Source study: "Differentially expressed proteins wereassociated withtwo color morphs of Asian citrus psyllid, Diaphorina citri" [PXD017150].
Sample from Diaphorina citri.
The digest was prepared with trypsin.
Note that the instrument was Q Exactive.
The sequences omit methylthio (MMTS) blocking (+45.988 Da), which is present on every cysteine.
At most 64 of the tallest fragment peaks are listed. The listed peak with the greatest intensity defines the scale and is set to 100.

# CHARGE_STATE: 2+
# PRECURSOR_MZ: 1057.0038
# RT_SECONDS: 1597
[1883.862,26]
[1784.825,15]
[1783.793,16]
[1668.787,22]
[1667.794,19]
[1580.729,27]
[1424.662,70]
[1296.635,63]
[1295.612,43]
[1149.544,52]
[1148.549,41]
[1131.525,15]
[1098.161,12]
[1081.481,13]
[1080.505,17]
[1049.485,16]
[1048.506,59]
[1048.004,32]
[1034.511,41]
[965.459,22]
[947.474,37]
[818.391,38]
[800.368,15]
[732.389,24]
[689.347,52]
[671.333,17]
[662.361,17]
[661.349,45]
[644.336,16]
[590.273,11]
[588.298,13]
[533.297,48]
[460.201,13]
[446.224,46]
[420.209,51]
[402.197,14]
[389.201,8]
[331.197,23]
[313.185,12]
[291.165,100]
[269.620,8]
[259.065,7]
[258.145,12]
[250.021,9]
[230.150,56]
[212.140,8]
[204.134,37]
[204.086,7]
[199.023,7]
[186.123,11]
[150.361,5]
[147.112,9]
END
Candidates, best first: {"TKTDSGVEFNSGGTAQLESGK": 0.99}
Modifications: none | Chemical formula: C87H141N25O36 | Share of listed intensity explained: 82% | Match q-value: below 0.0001 | Stretches of unproven order: T1-K2, S5-G6, G12-T14
Labelled peaks:
m/z 147.112: y1
m/z 186.123: y2-18
m/z 204.134: y2
m/z 212.140: b2-18
m/z 230.150: b2
m/z 291.165: y3
m/z 313.185: b3-18
m/z 331.197: b3
m/z 402.197: y4-18
m/z 420.209: y4
m/z 446.224: b4
m/z 533.297: y5
m/z 590.273: b6
m/z 644.336: y6-17
m/z 661.349: y6
m/z 671.333: b7-18
m/z 689.347: b7
m/z 732.389: y7
m/z 800.368: b8-18
m/z 818.391: b8
m/z 947.474: y10
m/z 965.459: b9
m/z 1034.511: y11
m/z 1048.004: p-18^2
m/z 1048.506: p-17^2
m/z 1131.525: y12-17
m/z 1148.549: y12
m/z 1149.544: y12+i
m/z 1295.612: y13
m/z 1424.662: y14
m/z 1580.729: b16
m/z 1667.794: y17
m/z 1668.787: y17+i
m/z 1883.862: y19